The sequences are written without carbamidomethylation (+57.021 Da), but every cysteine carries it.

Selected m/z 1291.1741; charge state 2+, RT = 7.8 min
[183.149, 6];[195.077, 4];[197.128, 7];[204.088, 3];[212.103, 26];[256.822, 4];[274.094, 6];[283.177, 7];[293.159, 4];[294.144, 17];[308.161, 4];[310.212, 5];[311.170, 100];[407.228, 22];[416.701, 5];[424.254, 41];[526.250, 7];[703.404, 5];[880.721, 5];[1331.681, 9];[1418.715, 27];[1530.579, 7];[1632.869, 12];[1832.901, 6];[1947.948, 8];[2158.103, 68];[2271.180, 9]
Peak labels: 703.404 is y(6); 1331.681 is y(12); 1418.715 is y(13); 1632.869 is y(15); 1832.901 is y(17); 1947.948 is y(18); 2158.103 is y(20); 2271.180 is y(21); 212.103 is b(2); 311.170 is b(3); 424.254 is b(4); 195.077 is b(2)-NH3; 293.159 is b(3)-H2O; 294.144 is b(3)-NH3; 407.228 is b(4)-NH3; 283.177 is a(3); 197.128 is PV internal; 310.212 is PVL internal; 526.250 is PIDAE internal
Candidate: NPVLPIDAETLSADEALECVLLAK
Posterior probability: 90%
Mods: only the fixed ones | Explained intensity: 90% | Bonds covered: 9 of 23 | From protein: Biotin synthase (bioB, O25956) | Residues: 191-214 | Taxon: Helicobacter pylori | Residues whose order the peaks leave open: N1-P2, P5-I6, A8-E9, T10-L11, A13-E18, C19-K24

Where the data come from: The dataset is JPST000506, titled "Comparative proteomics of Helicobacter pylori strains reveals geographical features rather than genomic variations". Sample details: organism: Helicobacter pylori. Digestion: trypsin.